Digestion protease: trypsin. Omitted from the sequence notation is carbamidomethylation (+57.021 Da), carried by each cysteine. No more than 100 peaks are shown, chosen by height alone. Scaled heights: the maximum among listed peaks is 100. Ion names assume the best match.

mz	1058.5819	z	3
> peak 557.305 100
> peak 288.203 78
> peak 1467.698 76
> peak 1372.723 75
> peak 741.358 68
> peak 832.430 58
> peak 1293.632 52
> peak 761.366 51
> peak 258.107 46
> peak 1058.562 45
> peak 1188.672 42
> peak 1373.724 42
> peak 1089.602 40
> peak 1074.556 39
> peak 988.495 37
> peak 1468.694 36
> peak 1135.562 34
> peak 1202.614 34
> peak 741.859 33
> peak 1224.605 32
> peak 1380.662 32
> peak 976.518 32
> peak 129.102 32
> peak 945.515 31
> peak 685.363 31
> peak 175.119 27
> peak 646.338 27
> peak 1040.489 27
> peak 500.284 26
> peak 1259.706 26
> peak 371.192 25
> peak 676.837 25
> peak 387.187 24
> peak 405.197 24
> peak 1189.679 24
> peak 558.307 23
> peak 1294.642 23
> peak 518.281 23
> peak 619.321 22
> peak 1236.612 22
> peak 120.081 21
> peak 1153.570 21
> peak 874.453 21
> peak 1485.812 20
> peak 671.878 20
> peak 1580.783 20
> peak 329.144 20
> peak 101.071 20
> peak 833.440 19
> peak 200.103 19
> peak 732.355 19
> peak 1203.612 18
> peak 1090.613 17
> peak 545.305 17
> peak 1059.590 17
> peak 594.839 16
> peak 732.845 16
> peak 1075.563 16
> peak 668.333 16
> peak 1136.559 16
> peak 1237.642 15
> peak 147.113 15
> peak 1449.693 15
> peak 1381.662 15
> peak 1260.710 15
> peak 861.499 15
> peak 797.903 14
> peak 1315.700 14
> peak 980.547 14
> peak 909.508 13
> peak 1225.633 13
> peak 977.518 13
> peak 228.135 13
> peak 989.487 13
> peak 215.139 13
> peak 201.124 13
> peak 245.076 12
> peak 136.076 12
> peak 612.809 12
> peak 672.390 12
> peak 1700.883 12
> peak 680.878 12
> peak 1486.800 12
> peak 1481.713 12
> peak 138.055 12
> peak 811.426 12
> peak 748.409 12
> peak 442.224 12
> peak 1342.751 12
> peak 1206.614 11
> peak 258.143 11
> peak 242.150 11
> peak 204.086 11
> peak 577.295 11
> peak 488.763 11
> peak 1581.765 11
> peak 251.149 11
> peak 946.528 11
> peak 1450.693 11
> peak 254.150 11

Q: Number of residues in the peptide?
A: 28 amino acid residues.

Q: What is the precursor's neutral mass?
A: (m/z − 1.00728) × 3 = 3172.724 Da.

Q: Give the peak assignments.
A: y1 = 175.119, y2 = 288.203, y4 = 500.284, y5 = 557.305, y6 = 685.363, y7 = 832.430, y8 = 945.515, y9 = 1074.556, y10 = 1202.614, y11 = 1315.700, y12 = 1372.723, y13 = 1485.812, y15 = 1700.883, b2 = 251.149, b6 = 748.409, b7 = 861.499, b8 = 976.518, b8²⁺ = 488.763, b9 = 1089.602, b9²⁺ = 545.305, b10 = 1188.672, b10²⁺ = 594.839, b11 = 1259.706, b12²⁺ = 680.878, y6-NH3 = 668.333, b12-H2O = 1342.751, b12-H2O²⁺ = 671.878, LS internal = 201.124, TL internal = 215.139, LQ internal = 242.150, QE internal = 258.107, LQE internal = 371.192, immonium Q = 101.071, immonium F = 120.081, y5 M+1 = 558.307, y7 M+1 = 833.440, b8 M+1 = 977.518, y9 M+1 = 1075.563, b9 M+1 = 1090.613, b10 M+1 = 1189.679, y10 M+1 = 1203.612, b11 M+1 = 1260.710, y12 M+1 = 1373.724

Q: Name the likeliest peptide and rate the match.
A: {"LHLQQQLDLVATLSQLGLQELFQGPDLR": "99%"}
Likely co-fragmented peptide: EDPLKDLNDLAQELISSGTFNIDQIEEK/3 at m/z 1058.86, with y1 = 147.113, b2 = 245.076, y3 = 405.197, y4 = 518.281, y5 = 646.338, y6 = 761.366, y7 = 874.453, y8 = 988.495, b9 = 1040.489, y9 = 1135.562, b10 = 1153.570, b11 = 1224.605, y10 = 1236.612, y11 = 1293.632, y12 = 1380.662, y13 = 1467.698, b13 = 1481.713, y14 = 1580.783